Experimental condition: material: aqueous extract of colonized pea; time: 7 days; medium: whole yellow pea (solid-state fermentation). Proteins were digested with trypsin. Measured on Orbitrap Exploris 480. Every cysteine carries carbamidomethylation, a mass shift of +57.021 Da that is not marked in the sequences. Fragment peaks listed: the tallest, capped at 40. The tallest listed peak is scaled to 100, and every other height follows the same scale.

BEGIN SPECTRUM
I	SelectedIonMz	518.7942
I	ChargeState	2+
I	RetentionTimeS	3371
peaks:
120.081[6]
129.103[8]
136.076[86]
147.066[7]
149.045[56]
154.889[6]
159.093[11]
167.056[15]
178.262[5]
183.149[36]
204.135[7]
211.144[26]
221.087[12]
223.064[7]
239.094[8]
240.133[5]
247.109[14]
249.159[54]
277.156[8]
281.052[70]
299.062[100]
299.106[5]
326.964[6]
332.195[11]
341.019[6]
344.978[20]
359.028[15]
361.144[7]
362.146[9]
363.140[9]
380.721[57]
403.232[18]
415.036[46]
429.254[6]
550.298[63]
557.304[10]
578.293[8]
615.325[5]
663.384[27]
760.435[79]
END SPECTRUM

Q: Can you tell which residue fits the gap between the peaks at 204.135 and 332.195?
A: Subtraction gives 128.060, which matches the residue mass of glutamine (Q) (128.059).

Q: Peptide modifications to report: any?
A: Nope.

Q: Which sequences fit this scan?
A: LYPLFAQGK (very strong)

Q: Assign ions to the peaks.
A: {"204.135": "y2", "332.195": "y3", "403.232": "y4", "550.298": "y5", "663.384": "y6", "760.435": "y7", "380.721": "y7(2+)", "277.156": "b2", "129.103": "y1-18", "249.159": "a2", "183.149": "int(PL-28)", "211.144": "int(PL)", "429.254": "int(PLFA)", "120.081": "immonium F", "136.076": "immonium Y"}

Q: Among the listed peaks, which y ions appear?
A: y2, y3, y4, y5, y6 and y7.

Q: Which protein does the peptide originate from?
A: Carboxylic ester hydrolase (AO090701000542, Q2U875, Aspergillus oryzae), residues 369 to 377.

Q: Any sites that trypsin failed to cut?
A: No, none.

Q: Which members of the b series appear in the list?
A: b2.